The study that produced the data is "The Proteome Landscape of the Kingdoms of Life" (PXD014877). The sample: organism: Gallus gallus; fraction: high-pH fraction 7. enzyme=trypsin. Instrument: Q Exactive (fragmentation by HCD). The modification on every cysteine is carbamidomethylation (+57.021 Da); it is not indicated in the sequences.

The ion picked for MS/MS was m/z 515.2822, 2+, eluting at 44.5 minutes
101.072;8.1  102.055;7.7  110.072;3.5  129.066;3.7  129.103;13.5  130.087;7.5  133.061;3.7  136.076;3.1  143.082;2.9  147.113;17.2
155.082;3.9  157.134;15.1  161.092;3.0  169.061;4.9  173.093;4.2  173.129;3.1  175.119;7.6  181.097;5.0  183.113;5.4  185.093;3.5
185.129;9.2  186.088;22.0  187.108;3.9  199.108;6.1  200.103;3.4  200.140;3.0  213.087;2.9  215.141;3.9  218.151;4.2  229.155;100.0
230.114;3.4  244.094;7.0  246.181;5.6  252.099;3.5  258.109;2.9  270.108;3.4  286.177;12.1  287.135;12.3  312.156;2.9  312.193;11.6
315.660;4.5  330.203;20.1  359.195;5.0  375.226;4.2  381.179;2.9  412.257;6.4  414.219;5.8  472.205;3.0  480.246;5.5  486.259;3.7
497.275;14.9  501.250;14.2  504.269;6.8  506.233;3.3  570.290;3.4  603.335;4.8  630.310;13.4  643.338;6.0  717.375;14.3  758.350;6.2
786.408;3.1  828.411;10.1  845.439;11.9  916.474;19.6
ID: IAQNVEEVK
ID confidence: 99%
Calculated mass: 1028.5502 Da | Share of listed intensity explained: 51% | Bonds covered: 8 of 8 | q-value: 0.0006 | Taxon: Gallus gallus | Order not shown by the fragments: none
What each peak is:
- immonium Q, 101.072
- immonium E, 102.055
- y1-H2O, 129.103
- y1-NH3, 130.087
- y1, 147.113
- a2, 157.134
- b2, 185.129
- AQ internal, 200.103
- y2-NH3, 229.155
- y2, 246.181
- y6 2+, 359.195
- y3, 375.226
- y7-H2O 2+, 414.219
- NVEE internal, 472.205
- y4-H2O, 486.259
- y4, 504.269
- y5, 603.335
- y6, 717.375
- y7-NH3, 828.411
- y7, 845.439
- y8, 916.474